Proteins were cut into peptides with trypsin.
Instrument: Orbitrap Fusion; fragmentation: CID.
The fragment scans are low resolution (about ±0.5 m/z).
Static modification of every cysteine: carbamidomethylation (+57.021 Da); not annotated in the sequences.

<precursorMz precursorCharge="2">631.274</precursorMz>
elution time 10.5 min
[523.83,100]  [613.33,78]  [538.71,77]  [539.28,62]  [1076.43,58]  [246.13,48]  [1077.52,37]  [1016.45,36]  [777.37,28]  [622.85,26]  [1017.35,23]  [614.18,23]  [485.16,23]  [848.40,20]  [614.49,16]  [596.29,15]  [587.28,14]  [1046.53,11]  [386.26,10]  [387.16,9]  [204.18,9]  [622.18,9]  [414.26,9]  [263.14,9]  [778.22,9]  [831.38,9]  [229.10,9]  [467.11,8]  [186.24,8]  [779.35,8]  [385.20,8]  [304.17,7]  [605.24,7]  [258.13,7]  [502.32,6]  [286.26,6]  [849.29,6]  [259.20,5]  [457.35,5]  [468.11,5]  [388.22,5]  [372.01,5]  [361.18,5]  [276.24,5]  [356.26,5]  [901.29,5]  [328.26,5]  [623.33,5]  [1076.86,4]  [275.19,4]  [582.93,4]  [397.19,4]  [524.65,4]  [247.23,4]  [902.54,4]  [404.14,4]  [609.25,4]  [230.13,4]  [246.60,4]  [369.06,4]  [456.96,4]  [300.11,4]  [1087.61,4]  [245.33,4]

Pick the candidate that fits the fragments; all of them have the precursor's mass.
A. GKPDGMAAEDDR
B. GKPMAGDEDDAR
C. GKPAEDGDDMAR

GKPMAGDEDDAR (B). Series b and y, matched ions: 6 for A, 13 for B and 10 for C.

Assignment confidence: secure, 99%
Fragment annotation: 186.24 = b2; 229.10 = y2-NH3; 246.13 = y2; 361.18 = y3; 386.26 = a4; 397.19 = b4-NH3; 414.26 = b4; 457.35 = a5; 485.16 = b5; 538.71 = y10²⁺; 587.28 = y5-H2O; 605.24 = y5; 622.18 = precursor-H2O²⁺; 777.37 = y7; 778.22 = y7+i; 831.38 = y8-NH3; 848.40 = y8; 849.29 = y8+i; 901.29 = b9; 1016.45 = b10; 1017.35 = b10+i; 1076.43 = y10; 1087.61 = b11